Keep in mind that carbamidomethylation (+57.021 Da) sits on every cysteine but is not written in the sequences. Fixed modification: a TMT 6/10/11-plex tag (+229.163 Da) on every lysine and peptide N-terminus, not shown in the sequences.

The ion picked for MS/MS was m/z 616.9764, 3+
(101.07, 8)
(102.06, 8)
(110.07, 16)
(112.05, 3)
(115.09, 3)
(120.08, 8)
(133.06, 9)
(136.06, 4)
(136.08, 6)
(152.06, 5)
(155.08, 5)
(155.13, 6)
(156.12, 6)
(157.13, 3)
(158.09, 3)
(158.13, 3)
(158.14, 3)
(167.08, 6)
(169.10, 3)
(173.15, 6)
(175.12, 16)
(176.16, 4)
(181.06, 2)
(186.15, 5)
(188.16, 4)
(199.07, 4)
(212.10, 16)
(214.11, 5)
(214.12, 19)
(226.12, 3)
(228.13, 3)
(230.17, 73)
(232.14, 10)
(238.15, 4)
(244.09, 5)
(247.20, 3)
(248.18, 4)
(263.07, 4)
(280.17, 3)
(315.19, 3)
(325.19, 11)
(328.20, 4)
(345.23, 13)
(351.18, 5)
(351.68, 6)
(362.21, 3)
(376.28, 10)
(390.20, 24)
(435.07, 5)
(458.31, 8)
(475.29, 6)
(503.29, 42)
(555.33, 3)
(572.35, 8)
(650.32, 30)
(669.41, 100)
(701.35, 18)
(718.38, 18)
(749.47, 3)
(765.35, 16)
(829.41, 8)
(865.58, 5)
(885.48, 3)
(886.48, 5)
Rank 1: CLM[Oxidation]DQATDPNILGR (prob. 99%)
Modifications: oxidation on M3
Formula: C73[13C]4H130N21[15N]O26S2
Theoretical neutral mass: 1847.9073 Da
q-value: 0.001
Source protein: DNA-dependent protein kinase catalytic subunit (PRKDC, P78527)
Protein positions: 4106-4119
Protein's organism: Homo sapiens
Observed mass: 1847.907 Da
Assignments: immonium Q at 101.07, y_1-NH3 at 158.09, y_1 at 175.12, internal PN at 212.10, internal NI at 228.13, whole tag at 230.17, y_2 at 232.14, internal DQ at 244.09, internal M[Oxidation]D at 263.07, internal PNI at 325.19, y_3-NH3 at 328.20, y_3 at 345.23, a_1 at 362.21, b_1 at 390.20, y_4 at 458.31, a_2 at 475.29, b_2 at 503.29, y_5-NH3 at 555.33, y_5 at 572.35, b_3 at 650.32, y_6 at 669.41, b_4-CH4SO at 701.35, b_4 at 765.35, b_5-CH4SO at 829.41, y_8 at 885.48

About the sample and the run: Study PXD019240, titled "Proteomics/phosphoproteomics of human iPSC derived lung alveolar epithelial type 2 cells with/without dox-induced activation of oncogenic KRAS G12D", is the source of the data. Species of origin: Homo sapiens. Recorded for this sample: strain: iPSC line with NKX2-1 GFP and SFTPC tdTomato reporters; material: iPSC-derived alveolar epithelial type 2 cells; genotype: doxycycline-inducible KRAS G12D in AAVS1; extract: phosphopeptide enrichment; tmt mix: doxycycline vs vehicle. Protease: trypsin. Instrument used: Q Exactive HF-X. The software merged each recognised isotope cluster into one peak at charge 1.